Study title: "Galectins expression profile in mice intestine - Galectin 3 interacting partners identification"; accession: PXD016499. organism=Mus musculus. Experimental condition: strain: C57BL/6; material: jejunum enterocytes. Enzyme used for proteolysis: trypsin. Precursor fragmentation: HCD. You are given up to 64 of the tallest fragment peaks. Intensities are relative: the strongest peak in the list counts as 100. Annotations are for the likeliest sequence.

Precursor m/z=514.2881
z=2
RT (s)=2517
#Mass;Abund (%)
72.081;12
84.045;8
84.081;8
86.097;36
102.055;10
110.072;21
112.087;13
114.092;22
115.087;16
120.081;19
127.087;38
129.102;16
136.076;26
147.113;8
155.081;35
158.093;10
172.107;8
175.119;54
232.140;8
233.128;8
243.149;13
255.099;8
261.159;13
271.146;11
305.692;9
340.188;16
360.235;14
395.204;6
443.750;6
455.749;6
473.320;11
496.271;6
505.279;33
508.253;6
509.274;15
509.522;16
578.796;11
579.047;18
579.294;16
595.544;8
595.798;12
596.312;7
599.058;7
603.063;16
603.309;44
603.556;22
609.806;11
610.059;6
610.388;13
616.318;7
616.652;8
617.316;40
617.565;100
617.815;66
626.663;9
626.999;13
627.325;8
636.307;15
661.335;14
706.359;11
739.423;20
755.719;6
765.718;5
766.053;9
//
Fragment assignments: 175.119 -> y_1 +R, 360.235 -> y_3 +GK, 473.320 -> y_4 +I, 610.388 -> y_5 +H, 305.692 -> y_5++, 739.423 -> y_6 +E, 443.750 -> y_7++ +F, 158.093 -> y_1-NH3, 271.146 -> b_2-H2O, 114.092 -> a_1, 261.159 -> a_2, 505.279 -> precursor-H2O++, 72.081 -> V immonium, 84.045 -> E-H2O immonium, 84.081 -> K-NH3 immonium, 86.097 -> L/I immonium, 102.055 -> E immonium, 110.072 -> H immonium, 112.087 -> R-NH3 immonium, 120.081 -> F immonium
Candidate sequences:
1) [+42.0106]-VFEHIGKR (90%)
PTMs: acetylation on the N-terminus; Theoretical neutral mass: 1026.5611 Da; Mass error: +0.6 ppm; Bond coverage: 6 of 7; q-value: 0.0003